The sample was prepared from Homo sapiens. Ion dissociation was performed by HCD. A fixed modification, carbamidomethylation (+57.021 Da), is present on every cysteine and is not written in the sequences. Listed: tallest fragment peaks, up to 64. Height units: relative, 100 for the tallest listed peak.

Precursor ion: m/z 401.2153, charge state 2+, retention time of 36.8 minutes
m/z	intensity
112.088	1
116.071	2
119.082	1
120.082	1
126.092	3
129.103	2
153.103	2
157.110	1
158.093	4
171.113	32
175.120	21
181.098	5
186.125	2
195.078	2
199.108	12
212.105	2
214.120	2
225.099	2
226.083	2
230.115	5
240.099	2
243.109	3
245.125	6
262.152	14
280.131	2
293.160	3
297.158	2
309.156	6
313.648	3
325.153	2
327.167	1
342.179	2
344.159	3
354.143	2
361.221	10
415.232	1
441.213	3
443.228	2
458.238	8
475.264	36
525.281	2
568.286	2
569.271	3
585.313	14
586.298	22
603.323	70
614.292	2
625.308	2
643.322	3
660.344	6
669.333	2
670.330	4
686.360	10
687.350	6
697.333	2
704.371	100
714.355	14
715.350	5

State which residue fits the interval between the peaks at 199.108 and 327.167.
The gap equals 128.059 and corresponds to glutamine (Q), which has a residue mass of 128.059.

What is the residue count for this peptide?
Residues: 7.

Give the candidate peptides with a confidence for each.
PTQNVSR
Confidence: 99%

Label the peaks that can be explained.
175.120 y1
262.152 y2
361.221 y3
475.264 y4
603.323 y5
704.371 y6
199.108 b2
327.167 b3
441.213 b4
157.110 y1-18
158.093 y1-17
245.125 y2-17
458.238 y4-17
585.313 y5-18
586.298 y5-17
293.160 y5-18^2+
686.360 y6-18
687.350 y6-17
181.098 b2-18
309.156 b3-18
171.113 a2
186.125 internal-NV-28
212.105 internal-TQ-18
214.120 internal-NV
230.115 internal-TQ
243.109 internal-QN
342.179 internal-QNV
344.159 internal-TQN
443.228 internal-TQNV
112.088 imm(R-17)

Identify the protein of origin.
V-set and immunoglobulin domain-containing protein 8 (VSIG8, P0DPA2), residues 348 to 354; the same sequence is also encoded elsewhere (other genes: 1).

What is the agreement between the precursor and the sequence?
The calculated value is m/z 401.2143, and the resulting error is +2.5 ppm.

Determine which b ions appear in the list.
b2, b3 and b4.

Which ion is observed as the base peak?
The signal at m/z 704.371 is annotated y6: the last 6 residues (TQNVSR), charge 1+.